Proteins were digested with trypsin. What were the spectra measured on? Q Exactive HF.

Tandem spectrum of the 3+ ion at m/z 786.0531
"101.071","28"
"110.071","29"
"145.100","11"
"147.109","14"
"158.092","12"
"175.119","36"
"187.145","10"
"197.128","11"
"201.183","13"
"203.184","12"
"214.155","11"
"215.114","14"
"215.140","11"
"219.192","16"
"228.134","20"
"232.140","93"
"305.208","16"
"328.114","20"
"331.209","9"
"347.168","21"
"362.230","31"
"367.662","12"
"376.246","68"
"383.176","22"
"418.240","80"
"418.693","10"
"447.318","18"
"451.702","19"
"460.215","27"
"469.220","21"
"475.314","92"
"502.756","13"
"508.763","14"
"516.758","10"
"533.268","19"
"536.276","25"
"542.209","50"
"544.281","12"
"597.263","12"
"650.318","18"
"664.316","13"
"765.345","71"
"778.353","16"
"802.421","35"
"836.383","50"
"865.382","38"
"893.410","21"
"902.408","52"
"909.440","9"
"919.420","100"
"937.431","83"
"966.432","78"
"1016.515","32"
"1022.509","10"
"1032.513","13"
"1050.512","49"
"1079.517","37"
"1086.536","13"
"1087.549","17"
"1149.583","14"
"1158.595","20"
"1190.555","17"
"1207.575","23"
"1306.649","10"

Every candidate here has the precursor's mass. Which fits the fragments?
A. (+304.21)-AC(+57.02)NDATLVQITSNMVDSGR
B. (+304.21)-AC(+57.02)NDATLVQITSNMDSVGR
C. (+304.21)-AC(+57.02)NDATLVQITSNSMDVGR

The answer is B, (+304.21)-AC(+57.02)NDATLVQITSNMDSVGR.

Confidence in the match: 99%
Assignments:
101.071 immonium Q
158.092 y1-NH3
175.119 y1
187.145 internal-TL-CO
197.128 internal-TL-H2O
215.114 y2-NH3
215.140 internal-TL
228.134 internal-VQ
232.140 y2
331.209 y3
376.246 b1
418.240 y4
533.268 y5
536.276 b2
650.318 b3
664.316 y6
765.345 b4
778.353 y7
836.383 b5
865.382 y8
909.440 a6
919.420 b6-H2O
937.431 b6
966.432 y9
1032.513 b7-H2O
1050.512 b7
1079.517 y10
1149.583 b8
1190.555 y11-NH3
1207.575 y11
1306.649 y12